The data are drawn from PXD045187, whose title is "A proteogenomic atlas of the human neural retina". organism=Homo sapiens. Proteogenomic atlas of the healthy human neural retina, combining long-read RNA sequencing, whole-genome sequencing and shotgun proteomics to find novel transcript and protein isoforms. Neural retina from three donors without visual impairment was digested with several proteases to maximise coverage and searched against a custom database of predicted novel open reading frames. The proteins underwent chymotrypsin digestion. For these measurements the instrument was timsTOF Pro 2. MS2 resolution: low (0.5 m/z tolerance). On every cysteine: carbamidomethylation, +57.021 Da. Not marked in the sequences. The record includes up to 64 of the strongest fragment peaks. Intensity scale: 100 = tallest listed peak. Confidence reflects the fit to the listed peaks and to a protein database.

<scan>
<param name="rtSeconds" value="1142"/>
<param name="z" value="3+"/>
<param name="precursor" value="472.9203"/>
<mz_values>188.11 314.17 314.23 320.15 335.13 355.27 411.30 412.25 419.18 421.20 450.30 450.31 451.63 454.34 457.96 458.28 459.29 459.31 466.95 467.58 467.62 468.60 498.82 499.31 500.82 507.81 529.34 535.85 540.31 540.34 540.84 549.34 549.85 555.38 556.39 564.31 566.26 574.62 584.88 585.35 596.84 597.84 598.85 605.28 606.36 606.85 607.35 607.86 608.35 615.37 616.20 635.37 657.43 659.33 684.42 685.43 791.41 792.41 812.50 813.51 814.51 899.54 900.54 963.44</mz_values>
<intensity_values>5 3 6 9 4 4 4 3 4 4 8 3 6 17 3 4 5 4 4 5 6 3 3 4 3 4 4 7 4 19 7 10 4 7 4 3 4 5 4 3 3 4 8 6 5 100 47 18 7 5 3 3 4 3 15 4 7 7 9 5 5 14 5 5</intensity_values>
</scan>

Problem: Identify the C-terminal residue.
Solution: It is tryptophan (W).

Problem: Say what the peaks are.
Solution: {"y2+ +DW": 320.15, "y3+ +T": 421.20, "y5+ +SP": 605.28, "y8+ +TEK": 963.44, "y11++ +RVV": 659.33, "b3+ +VRV": 355.27, "b4+ +V": 454.34, "b5+ +T": 555.38, "b6+ +E": 684.42, "b7+ +K": 812.50, "b8+ +S": 899.54, "b8++": 450.30, "b9++ +P": 498.82, "b10++ +T": 549.34, "b11++ +D": 606.85, "b10-H2O++": 540.34, "b6+ M+1": 685.43, "b7+ M+1": 813.51, "b8+ M+1": 900.54}

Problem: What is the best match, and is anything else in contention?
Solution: VRVVTEKSPTDW
P(correct): 0.99

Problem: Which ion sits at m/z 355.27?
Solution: Identity of m/z 355.27: b3+ - the first 3 residues (VRV), charge 1+.

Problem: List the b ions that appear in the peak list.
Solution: b3, b4, b5, b6, b7, b8, b9, b10 and b11.

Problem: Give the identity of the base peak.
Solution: m/z 606.85 is assigned as b11++, that is, the first 11 residues (VRVVTEKSPTD), charge 2+.